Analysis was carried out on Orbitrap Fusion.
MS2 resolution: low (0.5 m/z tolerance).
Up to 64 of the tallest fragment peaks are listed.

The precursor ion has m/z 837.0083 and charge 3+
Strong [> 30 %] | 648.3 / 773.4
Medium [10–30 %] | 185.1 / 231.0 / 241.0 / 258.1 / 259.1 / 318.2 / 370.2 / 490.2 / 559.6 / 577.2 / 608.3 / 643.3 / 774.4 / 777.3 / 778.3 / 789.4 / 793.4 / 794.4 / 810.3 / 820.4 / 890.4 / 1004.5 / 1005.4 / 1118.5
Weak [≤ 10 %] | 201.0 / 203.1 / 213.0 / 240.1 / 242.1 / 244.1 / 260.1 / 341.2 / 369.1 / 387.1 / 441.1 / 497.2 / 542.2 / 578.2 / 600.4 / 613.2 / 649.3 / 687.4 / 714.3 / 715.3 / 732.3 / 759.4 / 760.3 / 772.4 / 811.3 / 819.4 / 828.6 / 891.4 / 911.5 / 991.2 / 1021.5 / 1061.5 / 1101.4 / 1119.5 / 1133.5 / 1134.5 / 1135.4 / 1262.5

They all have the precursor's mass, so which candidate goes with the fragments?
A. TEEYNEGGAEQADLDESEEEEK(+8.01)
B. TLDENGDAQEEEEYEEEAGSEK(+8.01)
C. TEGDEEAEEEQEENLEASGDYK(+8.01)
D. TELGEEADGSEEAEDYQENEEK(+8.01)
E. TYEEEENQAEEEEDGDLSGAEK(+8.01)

Best fit: C
How many b and y ions match? 3 for A, 0 for B, 13 for C, 4 for D and 1 for E.

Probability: 99%
Peak assignments:
* 318.2 = y2
* 490.2 = y4
* 577.2 = y5
* 648.3 = y6
* 777.3 = y7
* 890.4 = y8
* 1004.5 = y9
* 1133.5 = y10
* 1262.5 = y11
* 231.0 = b2
* 732.3 = b7
* 810.3 = b14^2
* 759.4 = y7-H2O
* 213.0 = b2-H2O
* 714.3 = b7-H2O
* 1101.4 = b10-H2O
* 203.1 = a2
* 760.3 = y13^2 or y7-NH3
* 578.2 = y5+i
* 649.3 = y6+i